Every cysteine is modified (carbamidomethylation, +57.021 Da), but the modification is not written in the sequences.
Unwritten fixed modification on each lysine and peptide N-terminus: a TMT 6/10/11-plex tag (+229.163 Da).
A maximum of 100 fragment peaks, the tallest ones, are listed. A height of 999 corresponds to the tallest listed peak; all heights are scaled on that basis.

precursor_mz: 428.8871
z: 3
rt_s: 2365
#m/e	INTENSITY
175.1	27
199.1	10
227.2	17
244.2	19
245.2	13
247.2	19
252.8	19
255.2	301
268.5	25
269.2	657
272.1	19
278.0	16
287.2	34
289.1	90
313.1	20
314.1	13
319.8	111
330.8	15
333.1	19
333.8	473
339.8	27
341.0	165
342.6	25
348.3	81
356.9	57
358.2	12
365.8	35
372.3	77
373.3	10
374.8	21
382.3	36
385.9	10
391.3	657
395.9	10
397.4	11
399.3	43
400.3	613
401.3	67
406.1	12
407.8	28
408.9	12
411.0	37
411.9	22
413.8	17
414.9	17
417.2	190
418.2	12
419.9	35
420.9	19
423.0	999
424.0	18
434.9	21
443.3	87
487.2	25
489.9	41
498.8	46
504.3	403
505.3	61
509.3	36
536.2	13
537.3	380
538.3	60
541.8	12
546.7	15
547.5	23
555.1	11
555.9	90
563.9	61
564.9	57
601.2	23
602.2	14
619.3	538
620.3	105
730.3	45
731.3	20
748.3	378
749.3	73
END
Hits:
1. GIHEDSQNR (prob. 99%)
Modifications: only the fixed ones | Precursor error: -2.1 ppm | Matched intensity: 79% | Precursor neutral mass: 1283.639 Da | Cleavage: one end was not made by the enzyme | Order not shown by the fragments: none
Fragment assignments: {"precursor-H2O^3": 423.0, "b(3)^2": 269.2, "b(5)^2": 391.3, "b(2)": 400.3, "y(5)": 619.3, "b(4)^2 or y(8)^3": 333.8, "y(4)": 504.3, "b(3)": 537.3, "y(6)": 748.3, "y(3)": 417.2, "y(5) M+1": 620.3, "y(2)": 289.1, "b(8)^2": 555.9, "y(7)^2": 443.3, "a(2)": 372.3, "y(6) M+1": 749.3, "b(2) M+1": 401.3, "y(4) M+1": 505.3, "b(3) M+1": 538.3, "b(7)^2": 498.8, "y(6)-H2O": 730.3, "a(3)": 509.3, "b(1)": 287.2, "y(1)": 175.1, "y(4)-NH3": 487.2, "y(6)^2": 374.8, "y(3) M+1": 418.2}

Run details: Sample origin: Rattus norvegicus. Sample details: strain: Han Wistar (RjHan:WI); time: 12 weeks on diet; diet: CDAA and CSAA animals mixed in one TMT plex. The protein sample was treated with trypsin for digestion. Which instrument and fragmentation? Orbitrap Fusion Lumos and CID. Expect fragment mass errors of up to 0.5 m/z.